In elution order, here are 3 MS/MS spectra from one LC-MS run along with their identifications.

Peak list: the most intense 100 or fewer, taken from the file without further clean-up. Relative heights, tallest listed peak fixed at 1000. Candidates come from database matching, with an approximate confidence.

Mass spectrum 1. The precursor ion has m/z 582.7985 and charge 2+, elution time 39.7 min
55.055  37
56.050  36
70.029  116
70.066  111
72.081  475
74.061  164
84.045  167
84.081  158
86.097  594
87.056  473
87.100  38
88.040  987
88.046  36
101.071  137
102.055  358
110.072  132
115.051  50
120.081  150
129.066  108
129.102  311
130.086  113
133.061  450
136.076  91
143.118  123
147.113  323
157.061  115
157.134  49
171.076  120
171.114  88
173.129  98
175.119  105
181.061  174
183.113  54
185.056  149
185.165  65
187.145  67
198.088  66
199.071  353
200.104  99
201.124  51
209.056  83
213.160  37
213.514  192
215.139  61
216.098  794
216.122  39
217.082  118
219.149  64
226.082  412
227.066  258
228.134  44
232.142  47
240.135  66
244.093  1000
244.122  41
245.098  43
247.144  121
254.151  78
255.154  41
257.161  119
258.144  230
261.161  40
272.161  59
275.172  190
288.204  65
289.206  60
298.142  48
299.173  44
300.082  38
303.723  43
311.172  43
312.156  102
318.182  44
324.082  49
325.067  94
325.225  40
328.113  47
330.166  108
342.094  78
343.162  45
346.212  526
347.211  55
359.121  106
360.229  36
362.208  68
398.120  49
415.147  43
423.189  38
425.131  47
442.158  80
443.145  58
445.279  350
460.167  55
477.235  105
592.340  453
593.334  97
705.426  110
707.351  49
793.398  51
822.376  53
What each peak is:
147.113,y1
275.172,y2
346.212,y3
445.279,y4
592.340,y5
705.426,y6
244.093,b2
359.121,b3
460.167,b4
129.102,y1-H2O
130.086,y1-NH3
257.161,y2-H2O
258.144,y2-NH3
226.082,b2-H2O
227.066,b2-NH3
342.094,b3-NH3
442.158,b4-H2O
443.145,b4-NH3
87.056,a1
216.098,a2
143.118,int. VA-CO
171.114,int. VA
187.145,int. TL-CO
199.071,int. DT-H2O
200.104,int. AQ
215.139,int. TL
217.082,int. DT
219.149,int. FV-CO
247.144,int. FV
261.161,int. LF
299.173,int. VAQ
312.156,int. DTL-H2O
318.182,int. FVA
330.166,int. DTL
360.229,int. LFV
362.208,int. TLF
477.235,int. DTLF
72.081,Imm-V
74.061,Imm-T
84.045,Imm-E-H2O
84.081,Imm-K-NH3
86.097,Imm-L/I
88.040,Imm-D
101.071,Imm-Q
102.055,Imm-E
120.081,Imm-F
87.100,Imm-L/I isotope
245.098,b2 isotope
Best hit: NEDTLFVAQK (0.99)
Molecular formula: C51H81N13O18
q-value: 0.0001
Neutral mass: 1163.582 Da

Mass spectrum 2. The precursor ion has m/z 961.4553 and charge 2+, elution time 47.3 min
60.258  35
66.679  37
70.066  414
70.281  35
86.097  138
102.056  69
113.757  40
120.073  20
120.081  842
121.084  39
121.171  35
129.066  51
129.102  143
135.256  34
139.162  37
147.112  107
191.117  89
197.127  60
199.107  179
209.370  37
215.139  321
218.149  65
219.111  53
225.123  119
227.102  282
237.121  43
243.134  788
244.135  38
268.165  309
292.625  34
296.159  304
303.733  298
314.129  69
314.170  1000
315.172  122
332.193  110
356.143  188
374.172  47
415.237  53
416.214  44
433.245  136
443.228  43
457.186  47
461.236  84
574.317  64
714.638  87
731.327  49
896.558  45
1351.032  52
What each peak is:
147.112,y1
218.149,y2
332.193,y3
574.317,y5
731.327,y13++
243.134,b2
314.170,b3
461.236,b4
129.102,y1-H2O
225.123,b2-H2O
296.159,b3-H2O
443.228,b4-H2O
102.056,a1
215.139,a2
433.245,a4
191.117,int. AF-CO
199.107,int. PE-CO
219.111,int. AF
227.102,int. PE
356.143,int. PEE
374.172,int. FPE
70.066,Imm-P
86.097,Imm-L/I
120.081,Imm-F
121.084,Imm-F isotope
244.135,b2 isotope
315.172,b3 isotope
Best hit: ELAFPEETTDSQLENAK (0.90)
Molecular formula: C82H128N20O33
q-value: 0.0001
Neutral mass: 1920.896 Da

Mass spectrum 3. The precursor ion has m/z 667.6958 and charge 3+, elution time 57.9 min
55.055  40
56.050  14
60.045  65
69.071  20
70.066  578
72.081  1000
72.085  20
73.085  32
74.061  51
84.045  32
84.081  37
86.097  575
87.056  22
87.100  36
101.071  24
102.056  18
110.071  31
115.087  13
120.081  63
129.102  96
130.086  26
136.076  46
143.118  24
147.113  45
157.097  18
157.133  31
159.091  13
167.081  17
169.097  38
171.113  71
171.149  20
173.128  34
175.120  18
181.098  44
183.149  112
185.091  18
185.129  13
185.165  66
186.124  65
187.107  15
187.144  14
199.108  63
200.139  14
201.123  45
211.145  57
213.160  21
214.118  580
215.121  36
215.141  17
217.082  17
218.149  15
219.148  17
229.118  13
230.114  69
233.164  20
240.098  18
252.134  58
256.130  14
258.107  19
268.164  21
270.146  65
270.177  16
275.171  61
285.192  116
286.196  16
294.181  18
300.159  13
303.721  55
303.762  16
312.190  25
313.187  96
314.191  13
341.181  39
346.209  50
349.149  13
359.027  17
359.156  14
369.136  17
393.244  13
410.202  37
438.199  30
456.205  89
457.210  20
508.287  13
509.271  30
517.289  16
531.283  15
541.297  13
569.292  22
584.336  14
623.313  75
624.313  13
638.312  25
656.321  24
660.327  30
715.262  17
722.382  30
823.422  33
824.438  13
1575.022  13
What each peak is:
147.113,y1
74.061,y1++
218.149,y2
275.171,y3
346.209,y4
509.271,y5
623.313,y6
722.382,y7
823.422,y8
517.289,y10++
214.118,b3
313.187,b4
129.102,y1-H2O
130.086,y1-NH3
200.139,y2-H2O
201.123,y2-NH3
508.287,y10-H2O++
87.056,a2
186.124,a3
285.192,a4
157.097,int. GV
167.081,int. SP-H2O
171.113,int. PT-CO
181.098,int. PT-H2O
183.149,int. PL-CO
185.091,int. SP
199.108,int. PT
211.145,int. PL
229.118,int. DL
252.134,int. PTA-H2O
258.107,int. AAD
270.146,int. PTA
294.181,int. PLT-H2O
312.190,int. PLT
341.181,int. PTAA
349.149,int. NYA
359.156,int. TAAD
456.205,int. PTAAD
569.292,int. PTAADL
60.045,Imm-S
70.066,Imm-P
72.081,Imm-V
84.081,Imm-K-NH3
86.097,Imm-L/I
136.076,Imm-Y
73.085,Imm-V isotope
87.100,Imm-L/I isotope
215.121,b3 isotope
286.196,a4 isotope
314.191,b4 isotope
457.210,int. PTAAD isotope
624.313,y6 isotope
Best hit: GGVVPTAADLSPLTVNYAGAK (0.99)
Molecular formula: C89H145N23O29
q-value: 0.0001
Neutral mass: 2000.066 Da

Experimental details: Sample: Fructobacillus tropaeoli. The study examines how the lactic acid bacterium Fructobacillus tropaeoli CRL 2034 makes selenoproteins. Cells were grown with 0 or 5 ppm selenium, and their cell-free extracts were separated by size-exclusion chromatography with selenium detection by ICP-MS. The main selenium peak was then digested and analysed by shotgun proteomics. Conditions of this sample: strain: CRL 2034; material: cell-free extract; medium: MRSf; time: 24 h growth; extract: size-exclusion chromatography selenium peak fraction, trypsin digest. The digestion used trypsin. Fragmentation by HCD; spectra measured on Q Exactive HF.